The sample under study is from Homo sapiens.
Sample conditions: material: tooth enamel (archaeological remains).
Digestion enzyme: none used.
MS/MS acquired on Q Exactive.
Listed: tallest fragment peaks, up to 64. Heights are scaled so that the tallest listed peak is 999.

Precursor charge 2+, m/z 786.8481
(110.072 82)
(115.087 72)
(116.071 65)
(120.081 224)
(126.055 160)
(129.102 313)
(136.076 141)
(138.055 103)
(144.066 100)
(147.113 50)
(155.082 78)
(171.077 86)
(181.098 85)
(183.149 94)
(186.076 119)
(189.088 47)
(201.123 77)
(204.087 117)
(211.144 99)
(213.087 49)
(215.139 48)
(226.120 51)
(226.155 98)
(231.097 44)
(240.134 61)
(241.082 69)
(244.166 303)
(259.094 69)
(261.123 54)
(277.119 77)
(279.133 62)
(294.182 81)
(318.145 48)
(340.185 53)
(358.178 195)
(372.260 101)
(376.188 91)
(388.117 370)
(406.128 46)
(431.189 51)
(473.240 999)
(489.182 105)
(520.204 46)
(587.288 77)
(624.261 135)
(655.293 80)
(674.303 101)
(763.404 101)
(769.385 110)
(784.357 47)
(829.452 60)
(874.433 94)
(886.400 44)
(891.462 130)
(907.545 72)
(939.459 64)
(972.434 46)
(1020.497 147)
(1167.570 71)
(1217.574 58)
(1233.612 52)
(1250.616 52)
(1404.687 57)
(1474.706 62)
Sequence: EEM(ox)FEQDFEKPK [firm]
Modified residues: oxidation on M3
Calculated monoisotopic mass: 1571.6814 Da
Order not shown by the fragments: D7-E9
Labelled peaks:
- 147.11: y1
- 244.17: y2
- 372.26: y3
- 763.40: y6
- 891.46: y7
- 1020.50: y8
- 1167.57: y9
- 259.09: b2
- 406.13: b3
- 129.10: y1-H2O
- 226.16: y2-H2O
- 874.43: y7-NH3
- 241.08: b2-H2O
- 388.12: b3-H2O
- 231.10: a2
- 520.20: internal-FEQD
- 120.08: imm(F)